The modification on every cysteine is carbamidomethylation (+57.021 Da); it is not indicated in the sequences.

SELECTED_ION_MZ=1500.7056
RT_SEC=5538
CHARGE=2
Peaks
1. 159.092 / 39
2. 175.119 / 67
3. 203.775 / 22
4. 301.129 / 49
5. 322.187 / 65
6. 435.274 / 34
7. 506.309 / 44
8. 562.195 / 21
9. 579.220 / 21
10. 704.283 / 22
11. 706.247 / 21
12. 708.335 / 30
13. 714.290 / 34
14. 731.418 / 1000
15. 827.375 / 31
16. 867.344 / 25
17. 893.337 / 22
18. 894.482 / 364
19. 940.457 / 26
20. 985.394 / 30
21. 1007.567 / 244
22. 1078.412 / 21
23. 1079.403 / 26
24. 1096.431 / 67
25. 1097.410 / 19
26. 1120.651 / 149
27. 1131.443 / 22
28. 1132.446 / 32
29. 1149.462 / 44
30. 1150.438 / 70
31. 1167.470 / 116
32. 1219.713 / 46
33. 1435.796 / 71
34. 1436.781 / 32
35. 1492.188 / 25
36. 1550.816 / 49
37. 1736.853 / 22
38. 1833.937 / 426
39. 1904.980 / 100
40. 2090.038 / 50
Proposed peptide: WNYDGSSTGQAPGEDSEVILYPQAIFR - firm
Modified residues: none
Chemical formula: C134H194N34O45
Calculated mass: 2999.3937 Da
Precursor mass error: +1.0 ppm
Backbone bonds with an ion: 16 of 26
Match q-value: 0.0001
Labelled peaks: {"159.092": "imm W", "175.119": "y1", "301.129": "b2", "322.187": "y2", "435.274": "y3", "506.309": "y4", "562.195": "b4-NH3", "579.220": "b4", "706.247": "b6-NH3", "731.418": "y6", "893.337": "b8-H2O", "894.482": "y7", "1007.567": "y8", "1078.412": "b10-H2O", "1079.403": "b10-NH3", "1096.431": "b10", "1120.651": "y9", "1149.462": "b11-H2O", "1150.438": "b11-NH3", "1167.470": "b11", "1219.713": "y10", "1435.796": "y12", "1492.188": "parent-NH3^2+", "1550.816": "y13", "1833.937": "y16", "1904.980": "y17", "2090.038": "y19"}

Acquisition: The specimen is from Marchantia polymorpha. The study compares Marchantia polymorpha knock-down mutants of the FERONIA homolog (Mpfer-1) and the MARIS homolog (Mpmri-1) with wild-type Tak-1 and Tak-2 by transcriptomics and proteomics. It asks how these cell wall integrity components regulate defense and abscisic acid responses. Sample details: run type: fraction series; material: thallus with rhizoids; pooled conditions: Tak-1, Tak-2, Mpfer-1, Mpmri-1; extract: strong cation exchange fractionation; fraction: SCX fraction 7. Enzyme: trypsin. Peptides were fragmented with HCD and the spectra were recorded on Q Exactive Plus.